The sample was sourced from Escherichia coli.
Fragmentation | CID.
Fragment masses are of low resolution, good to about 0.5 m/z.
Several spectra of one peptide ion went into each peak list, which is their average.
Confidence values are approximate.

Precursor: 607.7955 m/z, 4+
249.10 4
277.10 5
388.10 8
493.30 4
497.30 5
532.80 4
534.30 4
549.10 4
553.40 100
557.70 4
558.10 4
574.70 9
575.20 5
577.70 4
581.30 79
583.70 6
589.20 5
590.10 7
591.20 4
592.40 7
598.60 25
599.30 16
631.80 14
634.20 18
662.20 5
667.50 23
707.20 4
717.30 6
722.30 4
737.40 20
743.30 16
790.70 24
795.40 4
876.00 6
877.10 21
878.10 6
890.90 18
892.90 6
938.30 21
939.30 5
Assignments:
y5 553.40
y9^2 497.30
y10^2 +A 532.80
y11^2 +P 581.30
y12^2 +T 631.80
y13^2 +A 667.50
y16^3 +EMQ 574.70
b5 592.40
b6 +D 707.20
b11^2 634.20
b17^2 938.30
Match: LSPFFDEMQATPAPVEDIHGAR
Certainty: 0.90
Molecular formula: C108H162N28O34S
Bond coverage: 8 of 21
Organism: Escherichia coli
Order not fixed by the main ion series: L1-F5, E7-Q9, P14-D17, I18-R22